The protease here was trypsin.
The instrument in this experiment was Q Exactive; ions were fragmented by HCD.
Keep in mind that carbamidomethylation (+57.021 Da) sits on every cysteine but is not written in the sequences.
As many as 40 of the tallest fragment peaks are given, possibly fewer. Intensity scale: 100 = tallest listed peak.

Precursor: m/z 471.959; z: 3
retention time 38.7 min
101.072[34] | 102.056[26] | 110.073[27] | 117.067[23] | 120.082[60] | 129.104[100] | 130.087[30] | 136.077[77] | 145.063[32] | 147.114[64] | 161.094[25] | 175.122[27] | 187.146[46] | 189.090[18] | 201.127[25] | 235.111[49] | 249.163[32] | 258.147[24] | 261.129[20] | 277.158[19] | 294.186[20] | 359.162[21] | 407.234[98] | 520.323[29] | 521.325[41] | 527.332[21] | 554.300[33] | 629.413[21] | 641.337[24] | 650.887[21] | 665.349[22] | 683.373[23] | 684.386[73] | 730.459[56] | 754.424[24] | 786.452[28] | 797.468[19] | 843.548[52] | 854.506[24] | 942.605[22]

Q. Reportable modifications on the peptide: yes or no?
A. No reportable modification.

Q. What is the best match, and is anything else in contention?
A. ITEQVLTLVNKR
Match confidence: 99%
Close rivals: none in contention

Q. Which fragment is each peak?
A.
b6+ 684.386
y6+ 730.459
y7+ 843.548
a2+ 187.146
Q immonium 101.072
y1+ 175.122
E immonium 102.056
y8+ 942.605
y9-NH3++ 527.332
y11++ 650.887
y5+ 629.413

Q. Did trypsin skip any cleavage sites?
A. The chain stayed uncut after K11, which makes 1.

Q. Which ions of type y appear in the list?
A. y1, y5, y6, y7, y8 and y11.

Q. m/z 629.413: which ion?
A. m/z 629.413 is assigned as y5+, that is, the last 5 residues (LVNKR), charge 1+.

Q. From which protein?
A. Dolichyl-diphosphooligosaccharide--protein glycosyltransferase subunit 1 (RPN1, P04843), residues 478 to 489.